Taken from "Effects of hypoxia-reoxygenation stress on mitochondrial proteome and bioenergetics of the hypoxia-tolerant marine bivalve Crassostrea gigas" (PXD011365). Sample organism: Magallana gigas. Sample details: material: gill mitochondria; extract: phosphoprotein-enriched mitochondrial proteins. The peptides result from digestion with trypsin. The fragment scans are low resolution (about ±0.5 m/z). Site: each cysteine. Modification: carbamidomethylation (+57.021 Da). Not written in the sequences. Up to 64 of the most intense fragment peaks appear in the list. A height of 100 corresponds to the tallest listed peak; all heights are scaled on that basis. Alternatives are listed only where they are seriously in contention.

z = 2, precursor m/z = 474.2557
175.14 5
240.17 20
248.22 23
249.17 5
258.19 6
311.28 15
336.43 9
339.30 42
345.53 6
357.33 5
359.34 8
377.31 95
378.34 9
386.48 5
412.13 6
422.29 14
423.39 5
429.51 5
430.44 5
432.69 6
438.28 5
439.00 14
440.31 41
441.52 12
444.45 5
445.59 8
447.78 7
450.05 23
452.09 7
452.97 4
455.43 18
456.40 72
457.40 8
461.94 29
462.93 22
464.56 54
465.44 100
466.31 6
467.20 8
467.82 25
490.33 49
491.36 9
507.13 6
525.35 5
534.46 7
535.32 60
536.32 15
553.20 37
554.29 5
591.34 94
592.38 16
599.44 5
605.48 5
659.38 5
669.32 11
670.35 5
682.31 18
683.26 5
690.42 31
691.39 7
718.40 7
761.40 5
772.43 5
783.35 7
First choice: EQVTLETK
Posterior probability: 99%
PTMs: none; Theoretical neutral mass: 946.4971 Da; Precursor error: -0.3 ppm; Cleavages seen: 5 of 7; Precursor neutral mass: 946.497 Da; Order not fixed by the main ion series: E1-Q2, T7-K8
Fragment annotation: b2-H2O 240.17, y2 248.22, b2 258.19, b3-H2O 339.30, b3 357.33, y3 377.31, y3 isotope 378.34, precursor-H2O++ 465.44, y4 490.33, y4 isotope 491.36, y5 591.34, y5 isotope 592.38, b6-H2O 682.31, b6-H2O isotope 683.26, y6 690.42, y6 isotope 691.39, b7-H2O 783.35